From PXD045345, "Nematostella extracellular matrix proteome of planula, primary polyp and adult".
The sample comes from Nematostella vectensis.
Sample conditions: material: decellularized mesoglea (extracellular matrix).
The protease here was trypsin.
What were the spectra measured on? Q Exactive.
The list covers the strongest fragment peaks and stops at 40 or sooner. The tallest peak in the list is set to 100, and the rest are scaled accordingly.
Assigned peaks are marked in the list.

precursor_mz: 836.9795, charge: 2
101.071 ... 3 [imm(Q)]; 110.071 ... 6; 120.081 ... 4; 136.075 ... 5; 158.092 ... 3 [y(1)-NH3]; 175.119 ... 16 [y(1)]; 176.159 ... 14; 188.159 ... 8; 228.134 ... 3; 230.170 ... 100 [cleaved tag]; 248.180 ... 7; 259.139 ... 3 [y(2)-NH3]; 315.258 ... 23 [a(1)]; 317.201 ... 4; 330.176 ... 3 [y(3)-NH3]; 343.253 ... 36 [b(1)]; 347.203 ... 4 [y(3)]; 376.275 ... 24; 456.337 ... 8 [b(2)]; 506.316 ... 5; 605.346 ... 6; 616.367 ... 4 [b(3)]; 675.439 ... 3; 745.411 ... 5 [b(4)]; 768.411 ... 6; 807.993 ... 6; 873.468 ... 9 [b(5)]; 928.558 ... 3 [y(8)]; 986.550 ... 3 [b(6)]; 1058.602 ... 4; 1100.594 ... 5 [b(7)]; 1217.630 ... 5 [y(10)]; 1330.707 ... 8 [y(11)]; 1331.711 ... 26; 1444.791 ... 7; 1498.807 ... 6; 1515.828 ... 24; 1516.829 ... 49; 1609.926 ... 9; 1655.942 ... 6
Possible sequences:
- [TMT6plex]-ILC[Carbamidomethyl]EQLNIIATR, 90%
PTMs: a TMT 6/10/11-plex tag on the N-terminus and carbamidomethylation on C3 | Chemical formula: C70[13C]4H130N19[15N]O21S | Precursor mass error: -6.0 ppm | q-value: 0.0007 | From protein: Dicer 1 (U3MHS9) | Taxon: Nematostella vectensis